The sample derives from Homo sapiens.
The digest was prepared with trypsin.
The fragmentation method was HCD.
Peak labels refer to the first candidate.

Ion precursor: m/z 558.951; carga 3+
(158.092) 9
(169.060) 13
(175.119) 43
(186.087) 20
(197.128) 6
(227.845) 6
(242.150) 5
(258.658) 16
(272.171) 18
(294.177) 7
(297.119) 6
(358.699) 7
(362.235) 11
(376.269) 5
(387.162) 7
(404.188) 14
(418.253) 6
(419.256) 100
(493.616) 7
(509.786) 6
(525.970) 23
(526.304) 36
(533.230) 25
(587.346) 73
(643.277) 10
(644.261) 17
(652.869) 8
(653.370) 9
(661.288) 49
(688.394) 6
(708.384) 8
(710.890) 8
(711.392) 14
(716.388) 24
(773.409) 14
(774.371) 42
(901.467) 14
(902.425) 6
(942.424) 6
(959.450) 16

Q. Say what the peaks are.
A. y1 +R at 175.119; y3 +ND at 404.188; y4 +E at 533.230; y5 +Q at 661.288; y6 +L at 774.371; y7 +Q at 902.425; y8 +G at 959.450; b1 +(+304.21)-G at 362.235; b2 +G at 419.256; b4 +PA at 587.346; b5 +E at 716.388; b6 +G at 773.409; b7 +Q at 901.467; y1-NH3 at 158.092; y3-NH3 at 387.162; y5-H2O at 643.277; y5-NH3 at 644.261; y8-NH3 at 942.424; a5 at 688.394; internal GQ at 186.087; internal QL at 242.150

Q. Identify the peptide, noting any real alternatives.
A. (+304.21)-GGPAEGQLQENDR
Match confidence: 99%

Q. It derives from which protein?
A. Tight junction protein 1 (TJP1, Q07157), residues 62 to 74.

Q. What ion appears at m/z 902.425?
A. m/z 902.425 is identified as y7, representing the last 7 residues (QLQENDR), charge 1+.